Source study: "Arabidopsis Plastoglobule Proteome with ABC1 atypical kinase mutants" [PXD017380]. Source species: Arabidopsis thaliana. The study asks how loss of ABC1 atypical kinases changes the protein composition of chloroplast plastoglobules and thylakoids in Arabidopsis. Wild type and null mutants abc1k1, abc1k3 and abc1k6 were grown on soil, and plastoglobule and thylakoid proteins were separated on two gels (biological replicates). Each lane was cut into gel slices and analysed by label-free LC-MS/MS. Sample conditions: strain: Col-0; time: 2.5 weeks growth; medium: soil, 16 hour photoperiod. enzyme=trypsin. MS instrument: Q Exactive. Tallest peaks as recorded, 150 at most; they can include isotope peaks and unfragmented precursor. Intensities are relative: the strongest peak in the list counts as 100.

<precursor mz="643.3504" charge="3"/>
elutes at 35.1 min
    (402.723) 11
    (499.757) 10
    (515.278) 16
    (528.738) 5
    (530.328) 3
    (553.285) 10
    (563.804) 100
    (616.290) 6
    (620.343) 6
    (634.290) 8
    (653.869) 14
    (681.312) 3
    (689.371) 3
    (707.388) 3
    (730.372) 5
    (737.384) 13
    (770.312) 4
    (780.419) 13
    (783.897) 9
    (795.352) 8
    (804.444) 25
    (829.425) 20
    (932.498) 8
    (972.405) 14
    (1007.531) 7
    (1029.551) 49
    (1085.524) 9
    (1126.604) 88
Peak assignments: 707.388 -> y5; 804.444 -> y6; 402.723 -> y6^2; 932.498 -> y8; 1029.551 -> y9; 515.278 -> y9^2; 1126.604 -> y10; 563.804 -> y10^2; 620.343 -> y11^2; 737.384 -> y13^2; 689.371 -> y5-H2O
Peptide: EVLLSM[Oxidation]LPPGAPEQFRK 0.90
Formula: C87H142N22O25S
Matched intensity: 68%
Cleavages seen: 7 of 16
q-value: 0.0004
Neutral mass: 1927.029 Da